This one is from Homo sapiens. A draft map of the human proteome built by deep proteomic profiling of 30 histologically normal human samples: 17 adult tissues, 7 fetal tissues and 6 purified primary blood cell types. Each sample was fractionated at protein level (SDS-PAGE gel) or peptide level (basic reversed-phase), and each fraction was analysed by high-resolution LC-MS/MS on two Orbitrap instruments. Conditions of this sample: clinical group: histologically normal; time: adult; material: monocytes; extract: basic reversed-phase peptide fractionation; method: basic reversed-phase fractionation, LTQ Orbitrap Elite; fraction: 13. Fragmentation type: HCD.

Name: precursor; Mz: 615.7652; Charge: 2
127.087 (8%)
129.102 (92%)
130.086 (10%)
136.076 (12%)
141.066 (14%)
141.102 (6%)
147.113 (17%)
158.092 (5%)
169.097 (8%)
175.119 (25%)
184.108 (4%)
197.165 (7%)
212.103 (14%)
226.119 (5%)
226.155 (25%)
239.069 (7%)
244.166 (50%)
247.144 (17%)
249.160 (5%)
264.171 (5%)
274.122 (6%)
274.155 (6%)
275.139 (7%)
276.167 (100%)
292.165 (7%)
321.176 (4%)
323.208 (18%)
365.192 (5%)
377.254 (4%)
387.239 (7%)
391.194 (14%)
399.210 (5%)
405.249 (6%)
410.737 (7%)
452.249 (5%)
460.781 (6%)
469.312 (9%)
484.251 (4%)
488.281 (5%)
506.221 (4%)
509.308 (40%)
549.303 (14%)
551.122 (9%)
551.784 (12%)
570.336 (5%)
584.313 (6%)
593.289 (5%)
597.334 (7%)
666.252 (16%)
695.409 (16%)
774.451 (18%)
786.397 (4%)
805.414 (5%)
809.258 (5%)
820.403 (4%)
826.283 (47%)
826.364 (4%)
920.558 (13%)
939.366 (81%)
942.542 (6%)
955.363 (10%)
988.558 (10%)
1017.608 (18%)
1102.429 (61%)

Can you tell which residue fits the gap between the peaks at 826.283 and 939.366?
That is a gap of 113.083, so it matches leucine or isoleucine (L/I) (residue mass 113.084).

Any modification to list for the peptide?
Yes, carbamidomethylation on C4 and carbamidomethylation on C5.

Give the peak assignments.
276.167 -> y2, 939.366 -> y7, 1102.429 -> y8, 826.283 -> y6, 175.119 -> y1, 666.252 -> y5, 391.194 -> y3, 136.076 -> Imm-Y, 955.363 -> b7, 551.122 -> internal C[Carbamidomethyl]C[Carbamidomethyl]DD, 387.239 -> b3-18, 275.139 -> b2-17, 292.165 -> b2, 405.249 -> b3, 274.155 -> b2-18, 274.122 -> internal LC[Carbamidomethyl], 809.258 -> y6-17, 264.171 -> a2, 158.092 -> y1-17, 377.254 -> a3, 506.221 -> y4

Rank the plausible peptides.
KYLC[Carbamidomethyl]C[Carbamidomethyl]DDTR, probability 99%

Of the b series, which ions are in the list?
b2, b3 and b7.